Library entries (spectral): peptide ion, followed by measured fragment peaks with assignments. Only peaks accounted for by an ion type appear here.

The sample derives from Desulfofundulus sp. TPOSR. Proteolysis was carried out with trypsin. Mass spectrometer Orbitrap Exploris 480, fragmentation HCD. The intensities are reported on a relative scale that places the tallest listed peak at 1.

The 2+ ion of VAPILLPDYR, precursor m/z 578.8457
moz 136.076, rel 0.195, id immonium Y
moz 141.104, rel 0.021, id internal AP-CO
moz 143.119, rel 0.140, id a2
moz 169.098, rel 0.033, id internal AP
moz 171.114, rel 0.134, id b2
moz 183.150, rel 0.610, id internal PI-CO
moz 199.182, rel 0.034, id internal IL-CO
moz 211.145, rel 0.444, id internal PI
moz 227.177, rel 0.030, id internal IL
moz 268.167, rel 0.059, id b3
moz 324.230, rel 0.321, id internal PIL
moz 338.184, rel 0.616, id y2
moz 381.253, rel 0.026, id b4
moz 395.267, rel 0.035, id internal APIL
moz 437.317, rel 0.096, id internal PILL
moz 493.791, rel 0.219, id y8^2
moz 533.242, rel 0.048, id y4-NH3
moz 550.265, rel 0.521, id y4
moz 649.396, rel 0.037, id internal PILLPD
moz 663.349, rel 0.449, id y5
moz 776.434, rel 1.000, id y6
moz 889.518, rel 0.245, id y7
moz 986.573, rel 0.267, id y8
Probability correct: 0.99

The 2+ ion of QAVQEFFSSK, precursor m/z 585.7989
moz 101.071, rel 0.276, id a1
moz 120.081, rel 0.720, id immonium F
moz 129.103, rel 0.276, id y1-H2O
moz 130.087, rel 0.073, id y1-NH3
moz 147.114, rel 0.192, id y1
moz 172.109, rel 0.338, id a2
moz 182.094, rel 0.293, id b2-H2O
moz 183.078, rel 0.098, id b2-NH3
moz 200.104, rel 0.338, id b2
moz 216.135, rel 0.063, id y2-H2O
moz 228.135, rel 0.179, id internal VQ
moz 230.115, rel 0.080, id internal QE-CO
moz 234.146, rel 0.282, id y2
moz 258.108, rel 0.144, id internal QE
moz 281.162, rel 0.091, id b3-H2O
moz 282.146, rel 0.180, id b3-NH3
moz 299.172, rel 0.242, id b3
moz 321.178, rel 0.475, id y3
moz 405.176, rel 0.083, id internal QEF
moz 409.221, rel 0.076, id b4-H2O
moz 410.208, rel 0.061, id b4-NH3
moz 427.705, rel 0.121, id y7-H2O^2
moz 428.204, rel 0.128, id y7-NH3^2
moz 468.246, rel 0.400, id y4
moz 538.266, rel 0.138, id b5-H2O
moz 539.253, rel 0.142, id b5-NH3
moz 576.790, rel 1.000, id parent-H2O^2
moz 615.316, rel 0.389, id y5
moz 685.332, rel 0.166, id b6-H2O
moz 744.358, rel 0.561, id y6
moz 832.396, rel 0.100, id b7-H2O
moz 854.405, rel 0.091, id y7-H2O
moz 855.397, rel 0.498, id y7-NH3
moz 872.420, rel 0.475, id y7
moz 919.443, rel 0.074, id b8-H2O
moz 971.490, rel 0.423, id y8
moz 1042.533, rel 0.113, id y9
Probability correct: 0.99

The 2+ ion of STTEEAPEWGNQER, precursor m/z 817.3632
moz 161.093, rel 0.015, id a2
moz 171.078, rel 0.017, id b2-H2O
moz 175.121, rel 0.021, id y1
moz 185.093, rel 0.014, id internal TT-H2O
moz 189.089, rel 0.024, id b2
moz 203.104, rel 0.031, id internal TT
moz 213.088, rel 0.022, id internal TE-H2O
moz 227.104, rel 0.019, id internal PE
moz 231.099, rel 0.070, id internal TE
moz 259.094, rel 0.024, id internal EE
moz 272.125, rel 0.071, id b3-H2O
moz 304.163, rel 0.014, id y2
moz 330.132, rel 0.027, id internal EEA
moz 342.132, rel 0.021, id internal TEE-H2O
moz 360.142, rel 0.066, id internal TEE
moz 401.170, rel 0.048, id b4-H2O
moz 419.180, rel 0.034, id b4
moz 431.180, rel 0.051, id internal TEEA
moz 508.236, rel 0.090, id y8^2
moz 530.212, rel 0.046, id b5-H2O
moz 543.755, rel 0.035, id y9^2
moz 546.268, rel 0.018, id y4
moz 548.224, rel 0.046, id b5
moz 591.265, rel 0.011, id a6
moz 601.250, rel 0.051, id b6-H2O
moz 603.287, rel 0.131, id y5
moz 619.261, rel 0.029, id b6
moz 789.368, rel 0.122, id y6
moz 900.405, rel 0.011, id y7-H2O
moz 918.407, rel 0.044, id y7
moz 997.450, rel 0.012, id y8-H2O
moz 998.440, rel 0.033, id y8-NH3
moz 1015.464, rel 1.000, id y8
moz 1069.478, rel 0.011, id y9-NH3
moz 1086.502, rel 0.266, id y9
moz 1197.541, rel 0.013, id y10-H2O
moz 1215.546, rel 0.138, id y10
moz 1344.585, rel 0.049, id y11
moz 1445.649, rel 0.029, id y12
Probability correct: 0.99